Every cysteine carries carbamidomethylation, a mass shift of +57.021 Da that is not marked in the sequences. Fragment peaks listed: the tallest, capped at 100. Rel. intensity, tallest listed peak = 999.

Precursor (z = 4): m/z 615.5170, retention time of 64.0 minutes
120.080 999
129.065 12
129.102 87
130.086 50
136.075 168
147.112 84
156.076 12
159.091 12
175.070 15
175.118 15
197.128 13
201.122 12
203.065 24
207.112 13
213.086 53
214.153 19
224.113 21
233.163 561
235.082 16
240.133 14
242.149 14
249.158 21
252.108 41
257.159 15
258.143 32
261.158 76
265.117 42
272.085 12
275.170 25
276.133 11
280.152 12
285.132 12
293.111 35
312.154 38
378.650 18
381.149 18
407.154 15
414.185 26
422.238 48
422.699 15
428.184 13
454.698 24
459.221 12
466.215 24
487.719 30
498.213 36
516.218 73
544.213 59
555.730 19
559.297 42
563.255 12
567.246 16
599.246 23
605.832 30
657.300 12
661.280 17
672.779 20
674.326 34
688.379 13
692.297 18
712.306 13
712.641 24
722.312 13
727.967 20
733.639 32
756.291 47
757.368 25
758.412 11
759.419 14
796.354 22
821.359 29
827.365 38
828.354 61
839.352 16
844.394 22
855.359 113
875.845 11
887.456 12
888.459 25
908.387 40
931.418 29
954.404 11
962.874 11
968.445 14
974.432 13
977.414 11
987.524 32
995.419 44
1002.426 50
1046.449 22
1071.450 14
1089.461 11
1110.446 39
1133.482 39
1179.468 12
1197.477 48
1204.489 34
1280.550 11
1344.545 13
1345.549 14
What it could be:
#1 FIYENHPDVFSDSSM[Oxidation]DHFQK: almost certain, 99%
Mods: oxidation on M15
Precursor error: -6.0 ppm
Share of listed intensity explained: 77%
Cleavages seen: 14 of 19
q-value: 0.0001
Measured neutral mass: 2458.039 Da
Order not shown by the fragments: F1-I2, Y3-H6, P7-D8
Peak assignments:
ion	m/z
y1	147.11
y2	275.17
y3	422.24
y4	559.30
y4^2	280.15
y5	674.33
y6	821.36
y7	908.39
y7^2	454.70
y8	995.42
y8^2	498.21
y9	1110.45
y9^2	555.73
y10	1197.48
y10^2	599.25
y11	1344.55
y11^2	672.78
y12^2	722.31
y14^2	828.35
y18^3	733.64
b2	261.16
y1-H2O	129.10
y1-NH3	130.09
y2-H2O	257.16
y2-NH3	258.14
y5-NH3	657.30
y7-CH4SO	844.39
y7-CH4SO^2	422.70
y8-CH4SO	931.42
y8-H2O	977.41
y8-CH4SO^2	466.22
y9-CH4SO	1046.45
y10-CH4SO	1133.48
y10-H2O	1179.47
y10-CH4SO^2	567.25
y11-CH4SO	1280.55
y14-CH4SO^2	796.35
a2	233.16
int(SS)	175.07
int(SD)	203.07
int(PD)	213.09
int(NH-CO)	224.11
int(NH)	252.11
int(YE-CO)	265.12
int(FQ)	276.13
int(HF)	285.13
int(YE)	293.11
int(PDV)	312.15
int(ENH)	381.15
int(YEN)	407.15
int(PDVF)	459.22
int(YENH)	544.21
int(PDVFSD)	661.28
immonium F	120.08
immonium Y	136.08
y11 iso1	1345.55

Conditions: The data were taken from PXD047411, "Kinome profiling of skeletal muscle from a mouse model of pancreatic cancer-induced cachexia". Taxonomy: Mus musculus. Sample conditions: strain: C57BL/6J; material: quadriceps muscle; extract: multiplexed kinase inhibitor bead enrichment. Digestion enzyme: trypsin. The instrument was Q Exactive HF, and the fragmentation method was HCD.